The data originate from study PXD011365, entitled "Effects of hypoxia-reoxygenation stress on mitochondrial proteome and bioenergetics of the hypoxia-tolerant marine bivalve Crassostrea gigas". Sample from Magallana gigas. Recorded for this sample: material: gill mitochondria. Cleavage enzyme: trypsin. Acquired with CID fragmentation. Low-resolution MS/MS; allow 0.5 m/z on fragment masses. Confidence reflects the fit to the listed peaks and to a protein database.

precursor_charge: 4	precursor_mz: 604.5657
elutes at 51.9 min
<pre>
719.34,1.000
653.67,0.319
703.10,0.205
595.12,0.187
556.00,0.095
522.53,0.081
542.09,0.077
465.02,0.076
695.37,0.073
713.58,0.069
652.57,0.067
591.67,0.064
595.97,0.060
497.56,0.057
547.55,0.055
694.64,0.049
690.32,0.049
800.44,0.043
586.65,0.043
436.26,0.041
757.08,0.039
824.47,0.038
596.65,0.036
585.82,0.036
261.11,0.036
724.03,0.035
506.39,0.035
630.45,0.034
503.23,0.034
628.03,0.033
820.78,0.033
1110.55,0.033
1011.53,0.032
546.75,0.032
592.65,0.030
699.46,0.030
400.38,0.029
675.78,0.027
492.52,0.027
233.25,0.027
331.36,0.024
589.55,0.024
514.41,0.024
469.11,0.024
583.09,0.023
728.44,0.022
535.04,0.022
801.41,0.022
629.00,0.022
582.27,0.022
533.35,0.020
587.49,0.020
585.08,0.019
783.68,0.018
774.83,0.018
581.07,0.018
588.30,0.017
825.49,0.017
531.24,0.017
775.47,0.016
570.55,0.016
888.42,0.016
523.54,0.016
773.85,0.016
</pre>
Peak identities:
  400.38 y3 +PQR
  514.41 y4 +N
  699.46 y6 +GQ
  800.44 y7 +T
  522.53 y9 2+ +DK
  653.67 y11 2+ +VY
  703.10 y12 2+ +V
  719.34 y19 3+
  261.11 b2 +FL
  1011.53 b9
  1110.55 b10 +V
  556.00 b10 2+
  695.37 b6-H2O
  233.25 a2
  595.12 y10-H2O 2+ or y10-NH3 2+
  801.41 y7 iso1
Likeliest peptide: FLSLDHQGLVVYDKTGQNPQR
Confidence: confident, 99%
Next best: nothing close
Modifications: none; Molecular formula: C107H167N31O33; Theoretical neutral mass: 2414.2343 Da; Precursor error: -0.2 ppm; Bonds covered: 8 of 20; Protein's organism: Magallana gigas